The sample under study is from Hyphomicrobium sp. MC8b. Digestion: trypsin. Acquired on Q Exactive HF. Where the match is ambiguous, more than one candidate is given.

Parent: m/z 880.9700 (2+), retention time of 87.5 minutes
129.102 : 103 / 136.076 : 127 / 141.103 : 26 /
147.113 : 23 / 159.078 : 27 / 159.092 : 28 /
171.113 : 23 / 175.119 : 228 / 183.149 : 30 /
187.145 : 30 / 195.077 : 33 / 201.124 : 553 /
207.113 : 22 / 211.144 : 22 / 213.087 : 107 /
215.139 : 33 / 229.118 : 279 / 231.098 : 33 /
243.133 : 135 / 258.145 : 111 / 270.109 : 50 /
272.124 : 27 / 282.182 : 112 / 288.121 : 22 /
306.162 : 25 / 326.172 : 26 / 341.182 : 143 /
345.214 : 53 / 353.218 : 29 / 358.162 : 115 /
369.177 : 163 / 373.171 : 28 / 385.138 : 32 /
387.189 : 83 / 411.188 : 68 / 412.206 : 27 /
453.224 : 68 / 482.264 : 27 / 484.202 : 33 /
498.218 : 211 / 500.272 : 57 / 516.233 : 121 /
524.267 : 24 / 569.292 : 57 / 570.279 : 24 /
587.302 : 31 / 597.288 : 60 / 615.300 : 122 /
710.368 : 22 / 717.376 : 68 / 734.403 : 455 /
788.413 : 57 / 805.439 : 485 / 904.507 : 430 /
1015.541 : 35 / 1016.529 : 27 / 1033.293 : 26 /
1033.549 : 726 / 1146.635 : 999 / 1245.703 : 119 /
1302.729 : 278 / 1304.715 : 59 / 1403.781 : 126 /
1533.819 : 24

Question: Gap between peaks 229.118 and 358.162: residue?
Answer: The separation is 129.044, consistent with glutamate (E) at residue mass 129.043.

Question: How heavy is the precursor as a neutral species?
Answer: 1759.925 Da, the result of (m/z minus 1.00728) times 2.

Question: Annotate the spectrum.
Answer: int(TG) 159.078, int(VA) 171.113, y1 175.119, int(PL-CO) 183.149, a2 201.124, int(PL) 211.144, int(ET-H2O) 213.087, int(IE-CO) 215.139, b2 229.118, int(ET) 231.098, int(IE) 243.133, int(TGV) 258.145, int(ETG-H2O) 270.109, int(APL) 282.182, int(ETG) 288.121, y2 306.162, int(APLA) 353.218, b3 358.162, int(ETGV) 387.189, y3 453.224, b5-H2O 498.218, b5 516.233, y4 524.267, a6 587.302, b6-H2O 597.288, b6 615.300, b7-H2O 710.368, y6-NH3 717.376, y6 734.403, y7-NH3 788.413, y7 805.439, y8 904.507, y9-H2O 1015.541, y9-NH3 1016.529, y9 1033.549, y10 1146.635, y11 1245.703, y12 1302.729, y13 1403.781

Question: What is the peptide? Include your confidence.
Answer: {"DIETGVIEVAPLAFMR": "99%"}

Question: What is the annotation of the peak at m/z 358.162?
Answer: m/z 358.162: b3, the first 3 residues (DIE), charge 1+.

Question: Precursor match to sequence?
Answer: Compared with the calculated m/z (880.9662), the error amounts to +4.3 ppm.

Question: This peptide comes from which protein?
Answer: PhoH-like protein (SAMN04488557_3458, A0A1I7NTR4, Hyphomicrobium facile), residues 222 to 237.